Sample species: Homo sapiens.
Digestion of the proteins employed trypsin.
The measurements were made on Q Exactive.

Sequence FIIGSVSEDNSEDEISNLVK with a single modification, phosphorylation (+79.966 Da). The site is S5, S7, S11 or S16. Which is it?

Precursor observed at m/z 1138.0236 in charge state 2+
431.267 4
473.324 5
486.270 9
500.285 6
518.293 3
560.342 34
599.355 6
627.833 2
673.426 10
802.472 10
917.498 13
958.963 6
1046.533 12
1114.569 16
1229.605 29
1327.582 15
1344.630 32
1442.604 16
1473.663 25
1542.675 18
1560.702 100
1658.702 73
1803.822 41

Modified at S11: FIIGSVSEDNS[+79.9663]EDEISNLVK. On the basis of y11 at 1327.582 and y12 at 1442.604, the site that fits is S11, not S7. The modification must be on S11, not on S16, to fit y5 at 560.342, y8 at 917.498 and y9 at 1046.533. On the basis of y11 at 1327.582, y12 at 1442.604 and y14 at 1658.702, the site that fits is S11, not S5.

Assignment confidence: 99%
Assignments:
560.342,y5
673.426,y6
802.472,y7
917.498,y8
1046.533,y9
1327.582,y11
1442.604,y12
1658.702,y14
431.267,b4
518.293,b5
1229.605,y11-H3PO4
1344.630,y12-H3PO4
1473.663,y13-H3PO4
1560.702,y14-H3PO4
1803.822,y17-H3PO4
958.963,y18-H3PO4^2
500.285,b5-H2O
599.355,b6-H2O